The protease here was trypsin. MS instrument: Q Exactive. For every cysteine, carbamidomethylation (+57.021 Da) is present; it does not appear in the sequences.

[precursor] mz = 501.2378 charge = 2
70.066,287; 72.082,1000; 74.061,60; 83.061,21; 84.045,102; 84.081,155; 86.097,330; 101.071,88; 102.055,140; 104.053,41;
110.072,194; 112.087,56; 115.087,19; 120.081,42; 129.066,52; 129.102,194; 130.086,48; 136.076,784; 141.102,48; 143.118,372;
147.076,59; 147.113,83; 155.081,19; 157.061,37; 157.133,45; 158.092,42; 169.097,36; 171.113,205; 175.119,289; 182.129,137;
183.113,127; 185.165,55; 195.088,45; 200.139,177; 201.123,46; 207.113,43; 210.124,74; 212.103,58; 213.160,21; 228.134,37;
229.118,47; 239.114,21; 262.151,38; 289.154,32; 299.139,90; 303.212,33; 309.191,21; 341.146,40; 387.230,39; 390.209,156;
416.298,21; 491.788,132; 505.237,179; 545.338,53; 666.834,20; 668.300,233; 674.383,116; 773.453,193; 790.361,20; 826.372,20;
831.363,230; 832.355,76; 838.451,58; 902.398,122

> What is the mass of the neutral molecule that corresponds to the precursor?
Take the m/z, subtract 1.00728, multiply what remains by 2, and you get 1000.461 Da.

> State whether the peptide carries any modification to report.
No, nothing to report.

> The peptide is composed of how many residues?
Peptide length = 8 residues.

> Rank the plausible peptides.
VAYYDQSR
How sure: very high, 99%

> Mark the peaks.
72.08 imm V, 84.05 imm Q-17, 101.07 imm Q, 112.09 imm R-17, 136.08 imm Y, 143.12 a2, 158.09 y1-17, 171.11 b2, 175.12 y1, 262.15 y2, 390.21 y3, 505.24 y4, 668.30 y5, 831.36 y6, 902.40 y7

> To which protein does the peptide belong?
ABC transporter, ATP-binding protein (MXAN_2407, Q1D9P6), residues 387 to 394.

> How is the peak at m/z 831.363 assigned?
The signal at m/z 831.363 is annotated y6: the last 6 residues (YYDQSR), charge 1+.

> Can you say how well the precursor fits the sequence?
The calculated m/z comes out at 501.2380, for an error of -0.4 ppm.

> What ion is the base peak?
The peak at m/z 72.082 is assigned to imm V, which represents the immonium ion of valine.